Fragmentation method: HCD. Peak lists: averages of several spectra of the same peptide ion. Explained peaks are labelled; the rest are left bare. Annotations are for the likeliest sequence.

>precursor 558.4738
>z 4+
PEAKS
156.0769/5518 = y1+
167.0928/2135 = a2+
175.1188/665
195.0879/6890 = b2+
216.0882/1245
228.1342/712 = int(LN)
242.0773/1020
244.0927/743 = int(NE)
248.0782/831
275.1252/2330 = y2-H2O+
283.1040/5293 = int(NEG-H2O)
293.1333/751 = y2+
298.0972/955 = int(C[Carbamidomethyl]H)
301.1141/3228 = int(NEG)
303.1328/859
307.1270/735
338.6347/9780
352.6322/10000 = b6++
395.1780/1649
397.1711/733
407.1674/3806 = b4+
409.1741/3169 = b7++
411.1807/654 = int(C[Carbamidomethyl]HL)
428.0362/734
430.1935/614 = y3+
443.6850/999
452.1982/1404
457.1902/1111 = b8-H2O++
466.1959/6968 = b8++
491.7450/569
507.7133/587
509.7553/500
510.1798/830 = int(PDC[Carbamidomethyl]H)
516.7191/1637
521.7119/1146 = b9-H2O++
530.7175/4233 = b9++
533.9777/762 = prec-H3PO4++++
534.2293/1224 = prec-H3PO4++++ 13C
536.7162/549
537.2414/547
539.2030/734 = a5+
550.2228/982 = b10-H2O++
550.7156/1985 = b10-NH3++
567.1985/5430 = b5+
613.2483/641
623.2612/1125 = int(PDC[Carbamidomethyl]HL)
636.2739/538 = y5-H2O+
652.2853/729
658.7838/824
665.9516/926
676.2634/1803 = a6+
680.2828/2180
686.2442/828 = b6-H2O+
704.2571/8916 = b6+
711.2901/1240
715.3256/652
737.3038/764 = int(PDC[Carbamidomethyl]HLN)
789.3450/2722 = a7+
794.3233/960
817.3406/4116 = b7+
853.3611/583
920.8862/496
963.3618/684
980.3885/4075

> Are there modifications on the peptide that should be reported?
Yes. On the peptide: carbamidomethylation on C5 and phosphorylation on H14.

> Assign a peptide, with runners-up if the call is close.
* HGPDC[Carbamidomethyl]HLNEGVSGH[Phospho]SHHHH | 99%

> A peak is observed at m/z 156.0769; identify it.
m/z: 156.0769 | Ion: y1+ | Description: the last residue (H), charge 1+